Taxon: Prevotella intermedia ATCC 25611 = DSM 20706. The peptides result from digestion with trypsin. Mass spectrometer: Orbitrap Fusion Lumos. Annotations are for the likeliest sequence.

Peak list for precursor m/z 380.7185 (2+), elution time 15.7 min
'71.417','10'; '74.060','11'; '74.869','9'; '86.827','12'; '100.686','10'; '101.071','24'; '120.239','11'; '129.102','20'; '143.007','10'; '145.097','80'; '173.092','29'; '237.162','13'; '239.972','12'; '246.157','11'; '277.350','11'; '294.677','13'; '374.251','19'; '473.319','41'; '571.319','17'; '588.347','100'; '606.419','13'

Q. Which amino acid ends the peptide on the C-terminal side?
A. Arginine (R)

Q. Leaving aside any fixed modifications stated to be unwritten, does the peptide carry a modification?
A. No, nothing to report.

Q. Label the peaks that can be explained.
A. 74.060: a1, 145.097: a2, 173.092: b2, 237.162: y4++, 246.157: y2, 294.677: y5++, 374.251: y3, 473.319: y4, 571.319: y5-NH3, 588.347: y5

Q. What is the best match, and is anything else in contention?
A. TADVKAR (prob. 0.99)

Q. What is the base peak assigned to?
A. m/z 588.347 corresponds to y5, i.e. the last 5 residues (DVKAR), charge 1+.